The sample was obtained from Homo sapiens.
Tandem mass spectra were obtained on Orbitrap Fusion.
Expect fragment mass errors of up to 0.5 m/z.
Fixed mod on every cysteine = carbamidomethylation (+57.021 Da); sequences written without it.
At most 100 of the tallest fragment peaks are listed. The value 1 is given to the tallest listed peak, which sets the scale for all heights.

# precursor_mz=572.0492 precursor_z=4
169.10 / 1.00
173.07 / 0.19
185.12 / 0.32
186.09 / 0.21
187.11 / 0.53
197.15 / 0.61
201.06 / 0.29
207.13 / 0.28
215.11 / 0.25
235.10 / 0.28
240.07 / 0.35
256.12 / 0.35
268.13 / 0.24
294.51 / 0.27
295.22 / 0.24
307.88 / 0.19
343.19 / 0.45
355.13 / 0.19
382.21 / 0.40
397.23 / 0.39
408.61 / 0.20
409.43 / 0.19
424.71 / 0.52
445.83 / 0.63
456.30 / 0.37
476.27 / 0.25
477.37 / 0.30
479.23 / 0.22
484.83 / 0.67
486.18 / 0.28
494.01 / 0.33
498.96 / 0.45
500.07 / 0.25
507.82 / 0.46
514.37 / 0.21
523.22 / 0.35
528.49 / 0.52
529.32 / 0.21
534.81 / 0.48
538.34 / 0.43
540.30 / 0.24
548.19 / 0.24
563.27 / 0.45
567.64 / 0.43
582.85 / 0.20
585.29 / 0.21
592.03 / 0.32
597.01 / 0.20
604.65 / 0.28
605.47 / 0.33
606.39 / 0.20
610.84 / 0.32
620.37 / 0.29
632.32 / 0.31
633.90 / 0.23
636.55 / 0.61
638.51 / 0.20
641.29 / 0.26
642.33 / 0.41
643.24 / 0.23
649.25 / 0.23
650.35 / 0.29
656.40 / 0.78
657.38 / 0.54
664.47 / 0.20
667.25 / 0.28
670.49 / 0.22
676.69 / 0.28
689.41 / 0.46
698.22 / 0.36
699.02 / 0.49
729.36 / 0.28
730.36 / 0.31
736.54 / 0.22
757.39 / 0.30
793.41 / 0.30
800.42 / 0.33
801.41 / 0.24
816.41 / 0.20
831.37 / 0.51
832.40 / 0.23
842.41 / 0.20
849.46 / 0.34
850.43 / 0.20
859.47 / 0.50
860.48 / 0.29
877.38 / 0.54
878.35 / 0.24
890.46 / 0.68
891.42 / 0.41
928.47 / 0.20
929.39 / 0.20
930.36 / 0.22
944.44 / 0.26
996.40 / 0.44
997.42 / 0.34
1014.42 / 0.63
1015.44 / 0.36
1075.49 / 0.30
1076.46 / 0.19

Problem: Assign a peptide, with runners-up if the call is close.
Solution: EQDQR[+10.0083]PLHPVANPHAEISTK[+8.0142] (very strong)

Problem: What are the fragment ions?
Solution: 240.07 (b2-H2O); 256.12 (y2); 343.19 (y3); 355.13 (b3-H2O); 456.30 (y4); 538.34 (y10(2+)); 585.29 (y5); 636.55 (y12(2+)); 641.29 (b11(2+)); 649.25 (b5-H2O); 656.40 (y6); 667.25 (b5); 698.22 (b12(2+)); 793.41 (y7); 877.38 (b7); 878.35 (b7+i); 890.46 (y8); 891.42 (y8+i); 1014.42 (b8 or y18(2+)); 1075.49 (y10); 1076.46 (y10+i)

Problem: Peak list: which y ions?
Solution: y2, y3, y4, y5, y6, y7, y8, y10 and y12.